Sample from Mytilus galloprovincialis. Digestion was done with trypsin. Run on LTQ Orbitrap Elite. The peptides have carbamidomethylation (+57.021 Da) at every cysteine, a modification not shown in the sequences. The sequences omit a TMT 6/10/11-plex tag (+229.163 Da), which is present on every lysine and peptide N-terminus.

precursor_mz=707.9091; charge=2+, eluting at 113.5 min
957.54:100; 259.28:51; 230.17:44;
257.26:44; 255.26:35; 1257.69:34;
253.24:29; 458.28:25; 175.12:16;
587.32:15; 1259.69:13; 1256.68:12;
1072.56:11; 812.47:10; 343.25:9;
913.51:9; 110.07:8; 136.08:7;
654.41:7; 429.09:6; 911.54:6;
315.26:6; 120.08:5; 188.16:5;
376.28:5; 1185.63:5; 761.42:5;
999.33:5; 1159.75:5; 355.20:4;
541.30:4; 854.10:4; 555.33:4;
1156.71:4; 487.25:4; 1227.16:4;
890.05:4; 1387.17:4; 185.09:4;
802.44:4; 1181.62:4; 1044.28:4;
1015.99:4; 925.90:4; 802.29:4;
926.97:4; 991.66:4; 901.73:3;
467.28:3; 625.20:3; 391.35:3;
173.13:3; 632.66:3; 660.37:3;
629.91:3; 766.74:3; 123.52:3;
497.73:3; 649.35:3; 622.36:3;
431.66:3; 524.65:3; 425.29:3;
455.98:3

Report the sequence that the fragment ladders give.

The uncharged mass of the precursor at m/z 707.9091 (2+) is 1413.804 Da.

y series, C-terminal residue first, counted from water plus a proton (19.018):
y1 175.12: +156.10 = R
y? 660.37: +485.25 = a stretch that the mass alone does not identify
y? 761.42: +101.05 = T
y? 957.54: +196.12 = maybe P + V; order not shown
y? 1072.56: +115.02 = D
From the end of the y ladder to the whole peptide (MH+): 342.25 = L/I with the terminal +229.16

Stepping through the b ions from the N-terminus, beginning from a proton (1.007):
b1 343.25: +342.24 = L/I with the terminal +229.16
b2 458.28: +115.03 = D
b3 555.33: +97.05 = P
b4 654.41: +99.08 = V
b6 812.47: +158.06 = maybe A + S, or G + T; order not shown
b7 911.54: +99.07 = V

Between the cleavages of b 812.47 and y 660.37, by the precursor mass: 57.02 = G
Between the cleavages of b 911.54 and y 175.12, by the precursor mass: 329.16 = a stretch that the mass alone does not identify

Putting the steps together: LDPVTGV[329.16 Da]R. This is not a full sequence. L is written for L/I.

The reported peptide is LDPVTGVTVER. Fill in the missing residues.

329.16: TVE, 329.159 by calculation
Calculated mass 1413.803 Da; observed 1413.804 Da.

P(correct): 99%
Matched peaks: 957.54 [y9]; 230.17 [whole tag]; 458.28 [b2]; 175.12 [y1]; 1072.56 [y10]; 812.47 [b6]; 343.25 [b1]; 654.41 [b4]; 911.54 [b7]; 315.26 [a1]; 761.42 [y7]; 355.20 [internal PVTG]; 555.33 [b3]; 487.25 [y4-NH3]; 660.37 [y6]